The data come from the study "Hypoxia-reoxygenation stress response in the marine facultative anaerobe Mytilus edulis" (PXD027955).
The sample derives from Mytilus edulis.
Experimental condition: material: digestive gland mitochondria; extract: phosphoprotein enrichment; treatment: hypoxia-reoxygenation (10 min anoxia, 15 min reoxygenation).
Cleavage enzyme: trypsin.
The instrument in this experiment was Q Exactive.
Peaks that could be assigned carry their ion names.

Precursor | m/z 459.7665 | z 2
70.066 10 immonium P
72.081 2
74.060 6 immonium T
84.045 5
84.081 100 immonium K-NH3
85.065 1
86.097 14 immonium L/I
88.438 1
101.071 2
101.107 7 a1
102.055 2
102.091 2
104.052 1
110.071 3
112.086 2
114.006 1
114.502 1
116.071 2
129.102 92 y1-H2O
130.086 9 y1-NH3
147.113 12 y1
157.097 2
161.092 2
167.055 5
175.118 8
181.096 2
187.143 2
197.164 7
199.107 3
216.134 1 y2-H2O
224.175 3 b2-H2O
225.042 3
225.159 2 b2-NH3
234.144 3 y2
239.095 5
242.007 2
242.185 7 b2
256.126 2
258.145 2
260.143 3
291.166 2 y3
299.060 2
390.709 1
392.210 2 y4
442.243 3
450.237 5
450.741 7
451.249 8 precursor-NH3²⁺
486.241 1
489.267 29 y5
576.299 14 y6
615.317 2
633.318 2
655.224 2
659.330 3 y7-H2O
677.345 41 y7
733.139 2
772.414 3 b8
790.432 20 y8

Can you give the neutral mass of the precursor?
That works out to 917.518 Da: (m/z − 1.00728) × 2.

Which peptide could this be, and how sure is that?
{"KLTSPTGSK": "99%"}

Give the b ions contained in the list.
b2 and b8.